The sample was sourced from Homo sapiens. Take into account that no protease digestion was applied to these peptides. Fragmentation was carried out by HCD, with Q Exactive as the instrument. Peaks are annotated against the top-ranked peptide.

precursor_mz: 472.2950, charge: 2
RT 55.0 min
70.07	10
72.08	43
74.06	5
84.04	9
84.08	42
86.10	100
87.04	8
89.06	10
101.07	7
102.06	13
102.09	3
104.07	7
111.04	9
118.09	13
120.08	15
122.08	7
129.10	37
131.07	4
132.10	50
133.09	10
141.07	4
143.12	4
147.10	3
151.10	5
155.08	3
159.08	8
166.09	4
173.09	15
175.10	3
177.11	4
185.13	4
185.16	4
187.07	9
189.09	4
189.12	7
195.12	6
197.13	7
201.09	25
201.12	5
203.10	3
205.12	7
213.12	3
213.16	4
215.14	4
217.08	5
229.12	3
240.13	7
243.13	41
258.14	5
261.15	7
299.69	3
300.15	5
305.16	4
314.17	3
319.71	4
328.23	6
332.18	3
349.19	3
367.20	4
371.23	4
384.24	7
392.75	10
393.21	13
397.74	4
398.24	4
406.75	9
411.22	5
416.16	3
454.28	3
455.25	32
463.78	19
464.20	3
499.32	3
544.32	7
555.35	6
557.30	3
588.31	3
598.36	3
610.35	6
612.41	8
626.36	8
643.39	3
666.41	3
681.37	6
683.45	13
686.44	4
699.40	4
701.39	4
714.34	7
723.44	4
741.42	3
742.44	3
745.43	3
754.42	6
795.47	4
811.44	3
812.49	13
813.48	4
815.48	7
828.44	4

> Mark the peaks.
- y1 +L, 132.10
- y2 +E, 261.15
- y3 +A, 332.18
- y6 +KLL, 686.44
- y7 +E, 815.48
- b2 +KE, 258.14
- b4 +KL, 499.32
- b5 +L, 612.41
- b6 +A, 683.45
- b7 +E, 812.49
- b7(2+), 406.75
- y2-H2O, 243.13
- y3-H2O, 314.17
- b2-H2O, 240.13
- b6-NH3, 666.41
- b7-H2O(2+), 397.74
- b7-NH3(2+), 398.24
- parent-NH3(2+), 463.78
- int. EKL, 371.23
- immonium E-H2O, 84.04
- immonium K-NH3, 84.08
- immonium L/I, 86.10
- immonium E, 102.06

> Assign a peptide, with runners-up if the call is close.
KEKLLAEL
How sure: 0.90
Also possible: KEKLLAEI (0.10)
I/L variants: identical fragment masses.

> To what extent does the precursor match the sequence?
The error is +0.5 ppm, given a calculated m/z of 472.2948.

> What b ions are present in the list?
b2, b4, b5, b6 and b7.

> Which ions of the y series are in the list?
y1, y2, y3, y6 and y7.

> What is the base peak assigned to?
The annotation at m/z 86.10 is immonium L/I, which stands for the immonium ion of leucine or isoleucine.